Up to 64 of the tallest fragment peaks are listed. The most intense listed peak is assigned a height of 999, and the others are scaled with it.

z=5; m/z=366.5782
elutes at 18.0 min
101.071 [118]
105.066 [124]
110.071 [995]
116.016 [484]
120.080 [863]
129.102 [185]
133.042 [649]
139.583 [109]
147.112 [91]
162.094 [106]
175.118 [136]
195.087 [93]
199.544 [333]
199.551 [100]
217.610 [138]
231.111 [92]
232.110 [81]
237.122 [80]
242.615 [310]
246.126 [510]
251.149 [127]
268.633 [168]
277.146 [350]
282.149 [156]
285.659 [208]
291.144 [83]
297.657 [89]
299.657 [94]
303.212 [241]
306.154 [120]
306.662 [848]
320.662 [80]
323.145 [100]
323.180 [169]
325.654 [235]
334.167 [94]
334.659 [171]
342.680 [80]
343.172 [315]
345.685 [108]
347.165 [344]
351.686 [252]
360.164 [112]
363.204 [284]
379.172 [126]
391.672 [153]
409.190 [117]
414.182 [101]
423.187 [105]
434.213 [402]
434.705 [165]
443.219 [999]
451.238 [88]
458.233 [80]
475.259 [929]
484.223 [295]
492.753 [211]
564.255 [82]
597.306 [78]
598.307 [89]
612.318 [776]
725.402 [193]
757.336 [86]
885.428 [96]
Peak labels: y1 at 147.112; y2 at 303.212; y4 at 475.259; y5 at 612.318; y5++ at 306.662; y6 at 725.402; y6++ at 363.204; y7 at 885.428; y7++ at 443.219; y8++ at 492.753; b3 at 323.180; b3++ at 162.094; b4 at 451.238; b5 at 598.307; b5++ at 299.657; b6++ at 343.172; b7++ at 423.187; y1-H2O at 129.102; y4-NH3 at 458.233; y5-H2O++ at 297.657; y7-NH3++ at 434.705; y9-NH3++ at 564.255; b3-NH3 at 306.154; b4-NH3 at 434.213; b4-NH3++ at 217.610; b5-NH3++ at 291.144; b6-H2O++ at 334.167; b6-NH3++ at 334.659; b7-H2O++ at 414.182; int. GH at 195.087; int. LH at 251.149; int. GHQ at 323.145; imm(Q) at 101.071; imm(H) at 110.071; imm(F) at 120.080; imm(C(cam)) at 133.042
Matches: {"KGHQFSC[+57.0215]VC[+57.0215]LHGDRK": "99%"}
Modified residues: carbamidomethylation on C7 and carbamidomethylation on C9 | Bonds covered: 11 of 14 | Measured neutral mass: 1827.855 Da

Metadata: Organism: Homo sapiens. Enzyme: trypsin. Fragmentation technique: HCD.